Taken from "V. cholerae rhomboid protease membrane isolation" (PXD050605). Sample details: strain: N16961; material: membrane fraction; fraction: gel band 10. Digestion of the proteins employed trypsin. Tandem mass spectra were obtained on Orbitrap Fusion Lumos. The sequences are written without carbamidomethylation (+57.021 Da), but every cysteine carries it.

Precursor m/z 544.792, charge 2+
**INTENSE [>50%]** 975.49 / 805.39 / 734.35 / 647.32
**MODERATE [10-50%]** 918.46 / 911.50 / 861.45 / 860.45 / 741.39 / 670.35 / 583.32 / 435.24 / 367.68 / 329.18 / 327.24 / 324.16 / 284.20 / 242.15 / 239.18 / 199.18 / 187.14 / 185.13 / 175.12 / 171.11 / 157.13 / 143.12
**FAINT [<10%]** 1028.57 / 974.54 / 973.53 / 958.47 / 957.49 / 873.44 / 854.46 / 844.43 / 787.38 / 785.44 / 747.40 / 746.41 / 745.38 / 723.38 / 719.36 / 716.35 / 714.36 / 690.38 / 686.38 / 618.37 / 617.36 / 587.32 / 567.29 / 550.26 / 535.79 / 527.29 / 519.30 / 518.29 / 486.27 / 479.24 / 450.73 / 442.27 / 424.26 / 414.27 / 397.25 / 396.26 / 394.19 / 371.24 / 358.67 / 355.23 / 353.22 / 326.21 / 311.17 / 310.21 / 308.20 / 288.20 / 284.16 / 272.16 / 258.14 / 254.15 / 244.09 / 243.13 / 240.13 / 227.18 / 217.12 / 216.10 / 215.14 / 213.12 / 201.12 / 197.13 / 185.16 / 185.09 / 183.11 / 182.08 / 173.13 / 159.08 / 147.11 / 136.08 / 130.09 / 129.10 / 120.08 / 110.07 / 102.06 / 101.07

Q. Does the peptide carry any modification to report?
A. Yes. Modification(s): oxidation on M8.

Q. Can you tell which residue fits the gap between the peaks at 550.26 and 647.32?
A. The match is proline (P): gap 97.06, residue mass 97.05.

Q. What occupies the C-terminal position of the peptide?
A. R (arginine).

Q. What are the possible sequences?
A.
#1 IGLASPDM[Oxidation]IR | 99%

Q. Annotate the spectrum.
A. 175.12 = y1; 288.20 = y2; 435.24 = y3; 550.26 = y4; 647.32 = y5; 324.16 = y5++; 734.35 = y6; 367.68 = y6++; 805.39 = y7; 918.46 = y8; 975.49 = y9; 171.11 = b2; 284.20 = b3; 355.23 = b4; 442.27 = b5; 371.24 = y3-CH4SO; 486.27 = y4-CH4SO; 583.32 = y5-CH4SO; 670.35 = y6-CH4SO; 716.35 = y6-H2O; 358.67 = y6-H2O++; 741.39 = y7-CH4SO; 787.38 = y7-H2O; 394.19 = y7-H2O++; 450.73 = y8-H2O++; 911.50 = y9-CH4SO; 957.49 = y9-H2O; 958.47 = y9-NH3; 479.24 = y9-H2O++; 424.26 = b5-H2O; 143.12 = a2; 327.24 = a4; 414.27 = a5; 535.79 = p-H2O++; 157.13 = LA-CO internal; 159.08 = AS internal; 185.09 = SP internal; 185.13 = LA internal; 242.15 = GLA internal; 254.15 = LAS-H2O internal; 272.16 = LAS internal; 329.18 = GLAS internal
Looks chimeric with: ILNEVTIER [z=2] - 227.18 = b2; 518.29 = y4; 617.36 = y5; 746.41 = y6; 860.45 = y7; 973.53 = y8